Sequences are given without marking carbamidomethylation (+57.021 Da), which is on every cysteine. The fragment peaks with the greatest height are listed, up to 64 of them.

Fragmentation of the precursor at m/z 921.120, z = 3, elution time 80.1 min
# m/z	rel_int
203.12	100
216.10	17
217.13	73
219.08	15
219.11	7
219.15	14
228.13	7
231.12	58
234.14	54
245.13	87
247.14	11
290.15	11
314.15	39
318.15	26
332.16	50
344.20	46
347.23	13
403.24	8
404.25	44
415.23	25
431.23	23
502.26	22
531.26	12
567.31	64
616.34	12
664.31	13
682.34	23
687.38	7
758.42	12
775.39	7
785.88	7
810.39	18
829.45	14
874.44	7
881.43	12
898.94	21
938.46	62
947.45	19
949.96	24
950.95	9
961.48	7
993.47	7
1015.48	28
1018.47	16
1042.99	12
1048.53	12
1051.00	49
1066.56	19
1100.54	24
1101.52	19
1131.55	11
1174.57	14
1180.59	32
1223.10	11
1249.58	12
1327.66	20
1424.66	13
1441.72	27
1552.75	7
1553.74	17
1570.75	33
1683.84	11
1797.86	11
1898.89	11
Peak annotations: 234.14 -> y2 +SK; 347.23 -> y3 +L; 404.25 -> y4 +G; 567.31 -> y5 +Y; 682.34 -> y6 +D; 810.39 -> y7 +Q; 881.43 -> y8 +A; 938.46 -> y9 +G; 1066.56 -> y10 +K; 1180.59 -> y11 +N; 1327.66 -> y12 +F; 1441.72 -> y13 +N; 1570.75 -> y14 +E; 785.88 -> y14++; 1683.84 -> y15 +I; 1797.86 -> y16 +N; 1898.89 -> y17 +T; 949.96 -> y17++; 1015.48 -> y18++ +M; 1051.00 -> y19++ +A; 1100.54 -> y20++ +V; 231.12 -> b2 +VM; 318.15 -> b3 +S; 1048.53 -> y10-H2O; 1424.66 -> y13-NH3; 1552.75 -> y14-H2O; 1553.74 -> y14-NH3; 1174.57 -> b11-NH3; 203.12 -> a2; 290.15 -> a3; 216.10 -> TN internal; 217.13 -> PF-CO internal; 219.08 -> MS internal; 219.15 -> FV-CO internal; 228.13 -> NI internal; 245.13 -> PF internal; 247.14 -> FV internal; 314.15 -> SPF-H2O internal; 332.16 -> SPF internal; 344.20 -> PFV internal; 415.23 -> PFVA internal; 431.23 -> SPFV internal
Assignment: VMSPFVAMTNIENFNKGAQDYGLSK
Match probability: 99%
Formula: C122H189N31O38S2
Intensity explained: 83%
Cleavages seen: 21 of 24
Protein: Calponin-homology (CH) domain-containing protein (DPMN_010357, A0A9D4S1G5)
Protein positions: 91-115
Species: Dreissena polymorpha
Observed mass: 2760.338 Da

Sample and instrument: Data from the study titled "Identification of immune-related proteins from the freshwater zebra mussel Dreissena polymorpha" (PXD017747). The biological source of the sample is Dreissena polymorpha. Enzyme: trypsin. Instrument used: Q Exactive HF.